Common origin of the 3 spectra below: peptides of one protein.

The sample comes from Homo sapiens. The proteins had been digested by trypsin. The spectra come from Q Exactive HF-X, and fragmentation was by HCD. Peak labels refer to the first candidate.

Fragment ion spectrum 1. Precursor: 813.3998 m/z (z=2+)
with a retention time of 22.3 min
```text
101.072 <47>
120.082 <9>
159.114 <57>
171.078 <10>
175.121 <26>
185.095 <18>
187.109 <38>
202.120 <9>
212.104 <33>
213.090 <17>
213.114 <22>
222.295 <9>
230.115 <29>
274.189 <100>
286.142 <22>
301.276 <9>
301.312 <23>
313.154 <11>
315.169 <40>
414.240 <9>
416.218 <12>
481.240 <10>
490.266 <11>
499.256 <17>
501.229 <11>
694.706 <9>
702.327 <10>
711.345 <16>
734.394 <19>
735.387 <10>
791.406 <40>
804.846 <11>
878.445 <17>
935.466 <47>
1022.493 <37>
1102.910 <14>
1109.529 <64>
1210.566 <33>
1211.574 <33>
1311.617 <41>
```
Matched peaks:
* 175.121 = y1 +R
* 274.189 = y2 +V
* 490.266 = y4 +TD
* 734.394 = y6 +PF
* 791.406 = y7 +G
* 878.445 = y8 +S
* 935.466 = y9 +G
* 1022.493 = y10 +S
* 1109.529 = y11 +S
* 1210.566 = y12 +T
* 1311.617 = y13 +T
* 187.109 = b2 +SV
* 315.169 = b3 +Q
* 416.218 = b4 +T
* 711.345 = y14-H2O^2
* 499.256 = b5-H2O
* 159.114 = a2
* 202.120 = int QT-CO
* 212.104 = int QT-H2O
* 230.115 = int QT
* 101.072 = imm. Q
* 120.082 = imm. F
* 1211.574 = y12 isotope
Assignment: SVQTTSSGSGPFTDVR
Confidence: 99%

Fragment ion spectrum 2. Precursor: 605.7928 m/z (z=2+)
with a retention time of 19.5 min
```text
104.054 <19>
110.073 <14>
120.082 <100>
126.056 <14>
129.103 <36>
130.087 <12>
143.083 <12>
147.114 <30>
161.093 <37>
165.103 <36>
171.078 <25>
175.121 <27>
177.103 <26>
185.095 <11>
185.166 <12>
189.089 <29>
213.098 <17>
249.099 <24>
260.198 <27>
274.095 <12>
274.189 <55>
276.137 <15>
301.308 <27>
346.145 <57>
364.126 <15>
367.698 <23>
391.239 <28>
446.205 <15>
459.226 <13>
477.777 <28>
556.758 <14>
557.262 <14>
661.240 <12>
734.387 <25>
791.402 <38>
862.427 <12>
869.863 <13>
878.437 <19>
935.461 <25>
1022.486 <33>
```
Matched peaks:
* 175.121 = y1 +R
* 274.189 = y2 +V
* 734.387 = y6
* 367.698 = y6^2
* 791.402 = y7 +G
* 878.437 = y8 +S
* 935.461 = y9 +G
* 1022.486 = y10 +S
* 189.089 = b2 +TS
* 459.226 = y9-H2O^2
* 171.078 = b2-H2O
* 161.093 = a2
* 120.082 = imm. F
Assignment: TSSGSGPFTDVR
Confidence: 99%

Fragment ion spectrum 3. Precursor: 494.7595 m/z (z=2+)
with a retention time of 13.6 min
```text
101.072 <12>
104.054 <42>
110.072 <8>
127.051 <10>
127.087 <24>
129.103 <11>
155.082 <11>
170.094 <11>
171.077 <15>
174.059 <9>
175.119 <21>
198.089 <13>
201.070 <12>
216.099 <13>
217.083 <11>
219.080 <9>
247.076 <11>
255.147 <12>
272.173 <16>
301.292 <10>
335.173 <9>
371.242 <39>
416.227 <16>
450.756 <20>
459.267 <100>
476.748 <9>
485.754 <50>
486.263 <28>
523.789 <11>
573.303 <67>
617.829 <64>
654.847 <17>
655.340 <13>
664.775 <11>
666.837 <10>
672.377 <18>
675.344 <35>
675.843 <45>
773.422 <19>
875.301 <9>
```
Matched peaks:
* 175.119 = y1 +R
* 272.173 = y2 +P
* 371.242 = y3 +V
* 486.263 = y4 +D
* 573.303 = y5 +S
* 672.377 = y6 +V
* 773.422 = y7 +T
* 216.099 = b2 +QS
* 255.147 = y2-NH3
* 655.340 = y6-NH3
* 198.089 = b2-H2O
* 101.072 = a1
* 485.754 = parent-H2O^2
Assignment: QSTVSDVPR
Confidence: 99%

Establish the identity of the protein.
Fibronectin (FN1, P02751).